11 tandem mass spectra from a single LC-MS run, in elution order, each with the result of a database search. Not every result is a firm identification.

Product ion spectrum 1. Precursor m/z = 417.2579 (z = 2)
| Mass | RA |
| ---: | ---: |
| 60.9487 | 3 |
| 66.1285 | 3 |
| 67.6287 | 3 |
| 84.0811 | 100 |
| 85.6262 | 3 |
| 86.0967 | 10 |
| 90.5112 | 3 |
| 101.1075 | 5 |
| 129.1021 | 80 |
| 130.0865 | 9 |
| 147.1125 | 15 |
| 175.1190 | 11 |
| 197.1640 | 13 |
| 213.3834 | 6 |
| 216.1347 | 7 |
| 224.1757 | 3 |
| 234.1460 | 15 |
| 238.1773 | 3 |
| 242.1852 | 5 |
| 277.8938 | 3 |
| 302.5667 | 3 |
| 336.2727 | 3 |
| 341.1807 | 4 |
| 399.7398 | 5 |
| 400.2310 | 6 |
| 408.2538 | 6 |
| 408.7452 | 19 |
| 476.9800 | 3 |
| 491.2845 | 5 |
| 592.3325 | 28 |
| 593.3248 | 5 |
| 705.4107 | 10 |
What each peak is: 84.0811 is imm. K-NH3; 86.0967 is imm. L/I; 101.1075 is a1; 129.1021 is y1-H2O; 130.0865 is y1-NH3; 147.1125 is y1; 216.1347 is y2-H2O; 224.1757 is b2-H2O; 234.1460 is y2; 242.1852 is b2; 408.2538 is prec-H2O²⁺; 408.7452 is prec-NH3²⁺; 491.2845 is y5; 592.3325 is y6; 705.4107 is y7
Top candidate: KLTGSISK
Confidence in the match: high, 99%
Alternatives: none
Chemical formula: C36H68N10O12
Measured neutral mass: 832.501 Da

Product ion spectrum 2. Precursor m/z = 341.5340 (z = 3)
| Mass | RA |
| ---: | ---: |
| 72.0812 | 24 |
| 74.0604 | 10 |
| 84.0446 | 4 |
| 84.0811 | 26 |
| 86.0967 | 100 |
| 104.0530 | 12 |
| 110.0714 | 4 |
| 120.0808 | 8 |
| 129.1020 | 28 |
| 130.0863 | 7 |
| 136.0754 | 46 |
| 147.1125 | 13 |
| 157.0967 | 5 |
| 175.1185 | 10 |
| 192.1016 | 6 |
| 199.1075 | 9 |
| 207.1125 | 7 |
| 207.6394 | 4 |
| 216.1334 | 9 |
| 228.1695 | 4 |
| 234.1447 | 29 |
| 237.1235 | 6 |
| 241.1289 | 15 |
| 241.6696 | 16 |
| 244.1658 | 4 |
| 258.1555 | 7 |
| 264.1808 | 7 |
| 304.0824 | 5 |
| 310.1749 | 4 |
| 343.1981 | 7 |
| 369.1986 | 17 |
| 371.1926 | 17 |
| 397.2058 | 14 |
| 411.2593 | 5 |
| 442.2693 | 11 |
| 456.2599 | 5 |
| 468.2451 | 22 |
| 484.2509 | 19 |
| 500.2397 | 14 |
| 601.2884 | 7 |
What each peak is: 72.0812 is imm. V; 74.0604 is y1²⁺; 84.0811 is imm. K-NH3; 86.0967 is imm. L/I; 129.1020 is y1-H2O; 130.0863 is y1-NH3; 136.0754 is imm. Y; 147.1125 is y1; 199.1075 is y3²⁺; 216.1334 is y2-H2O; 228.1695 is b2; 234.1447 is y2; 343.1981 is b3; 397.2058 is y3; 442.2693 is b4; 468.2451 is y4
Top candidate: VKDVIAYSK
Confidence in the match: high, 99%
Alternatives: none
Chemical formula: C47H79N11O14
Measured neutral mass: 1021.580 Da
Another precursor seems to contribute: TRPEIYTMGHR (4+), giving 175.1185 is y1; 258.1555 is b2; 369.1986 is y3; 484.2509 is b4; 500.2397 is y4; 601.2884 is y5

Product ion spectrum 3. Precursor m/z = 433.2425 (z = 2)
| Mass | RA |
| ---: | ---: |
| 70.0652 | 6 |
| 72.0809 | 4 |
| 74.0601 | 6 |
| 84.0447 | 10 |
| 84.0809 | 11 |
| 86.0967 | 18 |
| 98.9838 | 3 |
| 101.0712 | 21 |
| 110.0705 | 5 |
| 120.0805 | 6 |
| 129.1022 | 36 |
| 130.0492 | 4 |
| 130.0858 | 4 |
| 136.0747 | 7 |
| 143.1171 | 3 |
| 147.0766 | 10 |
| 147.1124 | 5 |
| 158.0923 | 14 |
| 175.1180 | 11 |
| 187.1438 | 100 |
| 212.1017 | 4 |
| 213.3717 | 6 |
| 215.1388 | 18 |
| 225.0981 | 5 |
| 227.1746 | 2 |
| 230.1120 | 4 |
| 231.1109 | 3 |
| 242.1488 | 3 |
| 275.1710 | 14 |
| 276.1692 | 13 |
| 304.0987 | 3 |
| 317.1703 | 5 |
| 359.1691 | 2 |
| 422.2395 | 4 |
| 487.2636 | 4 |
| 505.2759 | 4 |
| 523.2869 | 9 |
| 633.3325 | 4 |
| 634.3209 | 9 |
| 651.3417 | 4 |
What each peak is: 74.0601 is a1; 84.0447 is imm. Q-NH3; 84.0809 is imm. K-NH3; 86.0967 is imm. L/I; 101.0712 is imm. Q; 120.0805 is imm. F; 130.0492 is y1-NH3; 147.0766 is y1; 187.1438 is a2; 212.1017 is internal-QT-H2O; 215.1388 is b2; 230.1120 is internal-QT; 242.1488 is internal-LQ; 275.1710 is y2; 276.1692 is internal-FK; 317.1703 is y5-H2O²⁺; 422.2395 is y3; 505.2759 is y4-H2O; 523.2869 is y4; 633.3325 is y5-H2O; 634.3209 is y5-NH3; 651.3417 is y5
Top candidate: TLQTFKQ
Confidence in the match: high, 99%
Alternatives: none
Chemical formula: C39H64N10O12
Measured neutral mass: 864.470 Da

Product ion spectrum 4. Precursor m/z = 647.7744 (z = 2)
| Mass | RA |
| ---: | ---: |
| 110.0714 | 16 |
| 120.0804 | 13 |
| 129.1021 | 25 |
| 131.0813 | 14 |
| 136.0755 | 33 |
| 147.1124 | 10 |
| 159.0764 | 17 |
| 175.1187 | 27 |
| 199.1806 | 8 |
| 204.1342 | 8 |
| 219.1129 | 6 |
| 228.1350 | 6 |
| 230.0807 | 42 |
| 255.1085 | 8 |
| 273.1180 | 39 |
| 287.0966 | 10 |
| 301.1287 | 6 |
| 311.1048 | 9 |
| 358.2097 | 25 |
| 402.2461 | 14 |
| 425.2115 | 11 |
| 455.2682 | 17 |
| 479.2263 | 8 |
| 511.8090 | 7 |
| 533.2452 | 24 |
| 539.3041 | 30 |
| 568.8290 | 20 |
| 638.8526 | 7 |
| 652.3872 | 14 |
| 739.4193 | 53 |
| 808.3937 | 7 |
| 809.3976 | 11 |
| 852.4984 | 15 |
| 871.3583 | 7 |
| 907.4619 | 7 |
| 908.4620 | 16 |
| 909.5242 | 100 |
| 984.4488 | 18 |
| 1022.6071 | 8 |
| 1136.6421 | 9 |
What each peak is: 129.1021 is y1-H2O; 136.0755 is imm. Y; 147.1124 is y1; 204.1342 is y2; 311.1048 is b2; 479.2263 is y5; 871.3583 is y8; 984.4488 is y9
Top candidate: YM[Oxidation]LDNYSGMGK
Confidence in the match: fairly high, 90%
Alternatives: none
Chemical formula: C55H83N13O19S2
Measured neutral mass: 1293.534 Da

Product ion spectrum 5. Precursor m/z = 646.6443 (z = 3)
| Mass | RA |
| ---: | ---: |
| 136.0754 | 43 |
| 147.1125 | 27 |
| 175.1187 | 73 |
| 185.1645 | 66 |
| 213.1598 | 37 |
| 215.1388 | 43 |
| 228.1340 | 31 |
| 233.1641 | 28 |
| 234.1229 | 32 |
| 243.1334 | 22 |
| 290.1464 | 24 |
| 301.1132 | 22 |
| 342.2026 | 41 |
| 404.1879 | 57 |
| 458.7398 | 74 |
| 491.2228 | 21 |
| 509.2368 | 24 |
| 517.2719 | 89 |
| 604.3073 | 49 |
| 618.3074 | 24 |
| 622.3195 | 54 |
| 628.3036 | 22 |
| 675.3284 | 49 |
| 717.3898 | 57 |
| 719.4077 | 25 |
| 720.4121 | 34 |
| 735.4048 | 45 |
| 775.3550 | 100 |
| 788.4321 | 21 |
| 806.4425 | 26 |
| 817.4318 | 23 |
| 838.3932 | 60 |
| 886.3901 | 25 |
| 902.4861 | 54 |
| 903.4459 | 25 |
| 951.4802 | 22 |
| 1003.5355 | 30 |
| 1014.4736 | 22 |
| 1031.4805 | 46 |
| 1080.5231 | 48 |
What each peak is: 175.1187 is y1; 215.1388 is a2; 228.1340 is internal-LN; 243.1334 is b2; 290.1464 is y2; 301.1132 is internal-AND; 404.1879 is y3; 491.2228 is b4-H2O; 509.2368 is b4; 517.2719 is y4; 604.3073 is b5-H2O; 622.3195 is b5; 628.3036 is y5-H2O; 717.3898 is b6-H2O; 735.4048 is b6; 775.3550 is y6; 788.4321 is b7-H2O; 806.4425 is b7; 886.3901 is y7-NH3; 903.4459 is b8-NH3
Top candidate: EIEHLIANDQEELNDR
Confidence in the match: high, 99%
Alternatives: none
Chemical formula: C80H128N24O32
Measured neutral mass: 1936.911 Da

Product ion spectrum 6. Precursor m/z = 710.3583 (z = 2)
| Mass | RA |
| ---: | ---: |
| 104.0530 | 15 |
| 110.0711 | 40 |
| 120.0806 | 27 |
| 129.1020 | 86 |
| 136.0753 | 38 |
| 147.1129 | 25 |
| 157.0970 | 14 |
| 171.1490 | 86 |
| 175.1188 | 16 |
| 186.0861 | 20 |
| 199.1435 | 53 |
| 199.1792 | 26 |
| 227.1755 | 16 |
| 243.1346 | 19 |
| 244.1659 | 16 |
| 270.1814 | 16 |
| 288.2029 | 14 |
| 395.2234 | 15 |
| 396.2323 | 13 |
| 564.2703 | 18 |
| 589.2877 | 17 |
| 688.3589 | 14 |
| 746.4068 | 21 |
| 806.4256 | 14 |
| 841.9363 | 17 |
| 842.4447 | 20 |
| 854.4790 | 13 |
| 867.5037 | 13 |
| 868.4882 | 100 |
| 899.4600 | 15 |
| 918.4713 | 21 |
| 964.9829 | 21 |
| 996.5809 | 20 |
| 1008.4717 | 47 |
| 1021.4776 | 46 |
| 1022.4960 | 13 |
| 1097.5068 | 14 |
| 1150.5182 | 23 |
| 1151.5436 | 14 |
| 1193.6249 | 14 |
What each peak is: 120.0806 is imm. F; 129.1020 is a2; 147.1129 is y1; 157.0970 is b2; 244.1659 is y2; 270.1814 is b3; 589.2877 is y5; 688.3589 is y6; 918.4713 is b9; 1021.4776 is y9; 1150.5182 is y10
Top candidate: GVIEGEFVSEEPK
Confidence in the match: fairly high, 90%
Alternatives: none
Chemical formula: C63H98N14O23
Measured neutral mass: 1418.702 Da

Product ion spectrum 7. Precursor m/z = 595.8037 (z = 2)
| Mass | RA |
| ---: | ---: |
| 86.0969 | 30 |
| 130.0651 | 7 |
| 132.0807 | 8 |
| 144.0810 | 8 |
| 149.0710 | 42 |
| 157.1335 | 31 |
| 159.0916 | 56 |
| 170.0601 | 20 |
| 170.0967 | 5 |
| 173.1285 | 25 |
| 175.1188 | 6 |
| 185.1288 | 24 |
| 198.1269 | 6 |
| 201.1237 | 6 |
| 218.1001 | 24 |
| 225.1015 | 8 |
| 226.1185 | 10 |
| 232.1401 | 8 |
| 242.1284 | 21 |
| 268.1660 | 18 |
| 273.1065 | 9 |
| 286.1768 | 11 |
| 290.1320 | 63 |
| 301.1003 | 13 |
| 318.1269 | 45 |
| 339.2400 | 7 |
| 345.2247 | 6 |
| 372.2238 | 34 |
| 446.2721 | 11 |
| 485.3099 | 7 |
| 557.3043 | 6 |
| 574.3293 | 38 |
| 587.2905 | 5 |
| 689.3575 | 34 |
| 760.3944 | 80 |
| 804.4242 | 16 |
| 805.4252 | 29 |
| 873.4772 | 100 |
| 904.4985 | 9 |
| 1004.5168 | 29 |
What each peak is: 86.0969 is imm. L/I; 159.0916 is imm. W; 175.1188 is y1; 232.1401 is y2; 290.1320 is a2; 318.1269 is b2; 345.2247 is y3; 446.2721 is y4; 557.3043 is y5-NH3; 574.3293 is y5; 587.2905 is prec-NH3²⁺; 689.3575 is y6; 760.3944 is y7; 873.4772 is y8; 1004.5168 is y9
Top candidate: WMIADQTLGR
Confidence in the match: high, 99%
Alternatives: none
Chemical formula: C52H83N15O15S
Measured neutral mass: 1189.593 Da
Another precursor seems to contribute: ALTVGFDLPQK (2+), giving 185.1288 is b2; 286.1768 is b3; 372.2238 is y3; 485.3099 is y4; 804.4242 is y7

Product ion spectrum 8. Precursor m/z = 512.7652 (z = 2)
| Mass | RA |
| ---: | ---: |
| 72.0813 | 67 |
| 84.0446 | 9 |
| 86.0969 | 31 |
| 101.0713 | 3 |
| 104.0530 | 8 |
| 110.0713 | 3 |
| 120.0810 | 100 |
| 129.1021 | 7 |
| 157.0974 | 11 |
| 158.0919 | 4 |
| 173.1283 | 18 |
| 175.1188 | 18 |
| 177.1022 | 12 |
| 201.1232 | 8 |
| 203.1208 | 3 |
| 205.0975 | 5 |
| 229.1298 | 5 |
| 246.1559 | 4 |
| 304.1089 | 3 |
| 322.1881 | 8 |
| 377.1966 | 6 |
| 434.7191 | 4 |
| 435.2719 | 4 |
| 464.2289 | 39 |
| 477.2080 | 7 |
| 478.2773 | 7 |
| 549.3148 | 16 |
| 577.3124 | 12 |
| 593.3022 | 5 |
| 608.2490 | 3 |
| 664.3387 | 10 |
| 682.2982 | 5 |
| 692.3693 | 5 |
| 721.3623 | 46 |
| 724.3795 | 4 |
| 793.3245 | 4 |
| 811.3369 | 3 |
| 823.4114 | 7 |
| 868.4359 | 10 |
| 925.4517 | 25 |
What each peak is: 72.0813 is imm. V; 86.0969 is imm. L/I; 120.0810 is imm. F; 129.1021 is a2; 157.0974 is b2; 158.0919 is y1-NH3; 175.1188 is y1; 177.1022 is internal-GF-CO; 205.0975 is internal-GF; 322.1881 is y2; 434.7191 is y7²⁺; 435.2719 is y3; 549.3148 is y4; 664.3387 is y5; 721.3623 is y6; 868.4359 is y7; 925.4517 is y8
Top candidate: VGFGDNLFR
Confidence in the match: high, 99%
Alternatives: none
Chemical formula: C47H69N13O13
Measured neutral mass: 1023.516 Da
Another precursor seems to contribute: ELDHMGQFLAM[Oxidation]AR (3+), giving 246.1559 is y2; 464.2289 is y4; 577.3124 is y5; 724.3795 is y6; 811.3369 is b7

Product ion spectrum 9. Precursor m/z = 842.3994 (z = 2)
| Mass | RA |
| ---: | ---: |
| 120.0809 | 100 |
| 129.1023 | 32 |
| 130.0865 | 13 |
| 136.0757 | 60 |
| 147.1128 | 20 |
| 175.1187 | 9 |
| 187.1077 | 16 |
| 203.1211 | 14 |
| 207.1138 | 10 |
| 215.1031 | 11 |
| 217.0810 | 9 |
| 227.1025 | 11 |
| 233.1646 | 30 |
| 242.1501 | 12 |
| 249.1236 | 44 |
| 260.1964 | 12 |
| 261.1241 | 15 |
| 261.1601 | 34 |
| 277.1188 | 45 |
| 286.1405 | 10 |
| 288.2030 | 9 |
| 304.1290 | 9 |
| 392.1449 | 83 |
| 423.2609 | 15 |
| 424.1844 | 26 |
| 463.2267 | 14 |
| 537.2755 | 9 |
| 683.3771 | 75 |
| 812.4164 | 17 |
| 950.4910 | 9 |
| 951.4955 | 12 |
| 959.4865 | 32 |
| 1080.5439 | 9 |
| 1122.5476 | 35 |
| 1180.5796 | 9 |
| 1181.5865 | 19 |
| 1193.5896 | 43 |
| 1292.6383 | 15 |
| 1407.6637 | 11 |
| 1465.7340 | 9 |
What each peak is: 120.0809 is imm. F; 129.1023 is y1-H2O; 130.0865 is y1-NH3; 136.0757 is imm. Y; 147.1128 is y1; 187.1077 is internal-DV-CO; 215.1031 is internal-DV; 227.1025 is internal-EP; 249.1236 is a2; 260.1964 is y2; 261.1241 is internal-PY; 277.1188 is b2; 286.1405 is internal-DVA; 392.1449 is b3; 423.2609 is y3; 424.1844 is internal-PYY; 683.3771 is y5; 812.4164 is y6; 959.4865 is y7; 1122.5476 is y8; 1193.5896 is y9; 1292.6383 is y10; 1407.6637 is y11
Top candidate: FEDVAYFEPYYLK
Confidence in the match: high, 99%
Alternatives: none
Chemical formula: C84H110N14O23
Measured neutral mass: 1682.784 Da

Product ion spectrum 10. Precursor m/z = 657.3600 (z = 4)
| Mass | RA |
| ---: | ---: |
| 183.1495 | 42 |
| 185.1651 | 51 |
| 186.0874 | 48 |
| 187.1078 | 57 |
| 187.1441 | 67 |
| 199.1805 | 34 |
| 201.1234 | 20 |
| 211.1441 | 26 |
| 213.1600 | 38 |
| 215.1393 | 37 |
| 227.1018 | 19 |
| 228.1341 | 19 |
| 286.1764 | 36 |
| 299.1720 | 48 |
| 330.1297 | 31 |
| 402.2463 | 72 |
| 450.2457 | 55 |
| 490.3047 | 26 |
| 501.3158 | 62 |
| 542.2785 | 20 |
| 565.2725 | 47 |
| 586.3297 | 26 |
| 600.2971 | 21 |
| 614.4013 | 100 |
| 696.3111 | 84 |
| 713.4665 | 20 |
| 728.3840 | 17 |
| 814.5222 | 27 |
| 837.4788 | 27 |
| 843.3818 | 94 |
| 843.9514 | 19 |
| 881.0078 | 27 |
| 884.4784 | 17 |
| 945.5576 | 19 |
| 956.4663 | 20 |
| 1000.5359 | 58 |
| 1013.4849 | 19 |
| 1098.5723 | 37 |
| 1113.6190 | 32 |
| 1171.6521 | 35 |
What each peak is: 187.1078 is b2; 286.1764 is b3; 728.3840 is b7; 837.4788 is y7; 843.9514 is y15²⁺; 1000.5359 is y8; 1113.6190 is y9
Top candidate: SVVIVDDVLNSGTTLIYGVHHFLK
Confidence in the match: medium, 65%
Alternatives: SVVLVDDVLNSGTTLIYGVHHFLK, very low, 25%
Measured neutral mass: 2625.411 Da
Another precursor seems to contribute: ANLLTLTAPEMTVLVGGLR (3+), giving 186.0874 is b2; 299.1720 is b3; 402.2463 is y4; 501.3158 is y5; 614.4013 is y6; 713.4665 is y7; 945.5576 is y9; 1171.6521 is y11

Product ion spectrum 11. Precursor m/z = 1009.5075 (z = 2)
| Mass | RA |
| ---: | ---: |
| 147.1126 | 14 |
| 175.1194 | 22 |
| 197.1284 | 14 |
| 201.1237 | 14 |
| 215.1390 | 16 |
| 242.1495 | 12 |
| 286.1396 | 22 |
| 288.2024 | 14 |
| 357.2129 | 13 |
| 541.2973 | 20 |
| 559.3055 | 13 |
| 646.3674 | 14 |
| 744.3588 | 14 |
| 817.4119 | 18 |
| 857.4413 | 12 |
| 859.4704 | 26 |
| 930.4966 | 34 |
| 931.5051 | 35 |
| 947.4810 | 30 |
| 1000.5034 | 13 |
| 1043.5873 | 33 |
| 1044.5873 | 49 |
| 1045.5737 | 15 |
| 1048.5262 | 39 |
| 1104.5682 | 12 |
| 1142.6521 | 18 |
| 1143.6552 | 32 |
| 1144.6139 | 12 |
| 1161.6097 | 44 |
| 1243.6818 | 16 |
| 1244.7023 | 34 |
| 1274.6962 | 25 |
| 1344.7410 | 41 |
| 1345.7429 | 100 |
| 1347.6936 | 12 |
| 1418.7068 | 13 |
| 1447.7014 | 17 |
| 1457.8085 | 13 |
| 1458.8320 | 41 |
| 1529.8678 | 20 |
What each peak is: 147.1126 is y1; 286.1396 is b3; 817.4119 is y15²⁺; 1000.5034 is prec-H2O²⁺; 1104.5682 is y10; 1447.7014 is y13
Top candidate: LGDVSVDDLSHYAIDGTIK
Confidence in the match: fairly high, 90%
Alternatives: none
Chemical formula: C88H140N22O32
Measured neutral mass: 2017.000 Da

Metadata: This sample is of Maribacter sp. MAR_2009_72 origin. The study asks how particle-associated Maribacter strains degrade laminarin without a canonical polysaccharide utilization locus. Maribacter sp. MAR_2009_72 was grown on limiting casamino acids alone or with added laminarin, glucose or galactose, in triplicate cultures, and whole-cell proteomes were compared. Proteolytic enzyme: trypsin. Fragmentation: HCD; instrument: Q Exactive HF.